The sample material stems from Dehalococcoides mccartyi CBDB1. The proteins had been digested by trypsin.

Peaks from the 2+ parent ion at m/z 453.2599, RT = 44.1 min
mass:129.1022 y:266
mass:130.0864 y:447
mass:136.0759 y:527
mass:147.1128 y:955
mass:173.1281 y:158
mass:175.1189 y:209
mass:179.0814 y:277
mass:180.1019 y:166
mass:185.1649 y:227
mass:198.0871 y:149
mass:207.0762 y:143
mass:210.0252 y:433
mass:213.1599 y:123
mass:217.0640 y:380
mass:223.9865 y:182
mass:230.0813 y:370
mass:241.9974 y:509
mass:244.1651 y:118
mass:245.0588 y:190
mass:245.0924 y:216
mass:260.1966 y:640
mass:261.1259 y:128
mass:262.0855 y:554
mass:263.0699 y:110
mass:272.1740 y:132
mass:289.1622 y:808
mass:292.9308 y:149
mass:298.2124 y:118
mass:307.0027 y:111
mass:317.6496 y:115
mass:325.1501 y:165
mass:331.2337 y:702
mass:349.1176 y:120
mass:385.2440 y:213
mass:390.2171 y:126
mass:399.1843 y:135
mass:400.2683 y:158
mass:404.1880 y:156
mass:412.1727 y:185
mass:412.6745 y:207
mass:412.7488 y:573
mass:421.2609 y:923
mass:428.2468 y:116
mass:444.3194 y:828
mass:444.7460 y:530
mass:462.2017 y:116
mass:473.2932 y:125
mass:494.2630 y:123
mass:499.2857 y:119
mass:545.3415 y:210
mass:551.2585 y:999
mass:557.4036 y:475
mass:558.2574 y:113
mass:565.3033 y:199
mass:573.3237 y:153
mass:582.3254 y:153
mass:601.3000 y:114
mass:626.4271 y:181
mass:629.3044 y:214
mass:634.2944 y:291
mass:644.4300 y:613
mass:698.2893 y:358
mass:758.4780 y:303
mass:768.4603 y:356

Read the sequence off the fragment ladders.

Converting the precursor at m/z 453.2599 (2+) to neutral mass gives 904.505 Da.

y series read C-terminus first; origin at water plus a proton (19.018):
y1 147.1128: +128.0950 = K
y2 260.1966: +113.0838 = L/I
y3 331.2337: +71.0371 = A
y4 444.3194: +113.0857 = L/I
y5 557.4036: +113.0842 = L/I
y6 644.4300: +87.0264 = S
y7 758.4780: +114.0480 = N
Subtract the last y ion from the whole peptide (MH+): 147.03 = M(+15.99)

b series, read from the N-terminus, beginning at a proton (1.007):
b2 262.0855: +261.0782 = a gap, perhaps C(+57.02) + T, or M(+15.99) + N
b3 349.1176: +87.0321 = S
b4 462.2017: +113.0841 = L/I

It matches M(ox)NSILAIK, which is 904.505 Da by calculation. The steps do not tell L from I, so the letters chosen there are not shown by the ladders.

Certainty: 99%
Explained peaks: y1-H2O at 129.1022; y1-NH3 at 130.0864; y1 at 147.1128; b2-CH4SO at 198.0871; b2-NH3 at 245.0588; y2 at 260.1966; b2 at 262.0855; internal-ILA at 298.2124; y3 at 331.2337; b3 at 349.1176; internal-SILA at 385.2440; precursor-CH4SO++ at 421.2609; internal-NSIL at 428.2468; y4 at 444.3194; precursor-NH3++ at 444.7460; b4 at 462.2017; y5 at 557.4036; b5-NH3 at 558.2574; b6-CH4SO at 582.3254; y6-H2O at 626.4271; y6 at 644.4300; y7 at 758.4780